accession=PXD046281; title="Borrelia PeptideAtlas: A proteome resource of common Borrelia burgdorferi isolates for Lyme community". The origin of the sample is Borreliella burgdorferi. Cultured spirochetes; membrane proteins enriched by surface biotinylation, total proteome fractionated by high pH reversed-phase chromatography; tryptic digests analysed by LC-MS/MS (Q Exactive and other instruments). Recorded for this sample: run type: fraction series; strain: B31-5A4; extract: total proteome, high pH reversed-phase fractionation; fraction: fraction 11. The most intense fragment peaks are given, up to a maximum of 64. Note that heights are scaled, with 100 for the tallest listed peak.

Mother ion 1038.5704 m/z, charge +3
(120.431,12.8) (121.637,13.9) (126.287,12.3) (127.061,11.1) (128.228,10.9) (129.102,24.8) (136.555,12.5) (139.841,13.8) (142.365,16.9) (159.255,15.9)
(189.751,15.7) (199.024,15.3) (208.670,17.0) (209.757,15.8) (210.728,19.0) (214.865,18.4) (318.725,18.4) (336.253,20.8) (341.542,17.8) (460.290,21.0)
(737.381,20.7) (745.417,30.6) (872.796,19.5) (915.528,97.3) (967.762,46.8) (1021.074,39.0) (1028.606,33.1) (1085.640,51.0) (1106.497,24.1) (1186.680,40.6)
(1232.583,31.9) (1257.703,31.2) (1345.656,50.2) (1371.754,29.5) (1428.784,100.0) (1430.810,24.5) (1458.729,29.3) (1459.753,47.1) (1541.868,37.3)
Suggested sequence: no confident match
Neutral mass: 3112.689 Da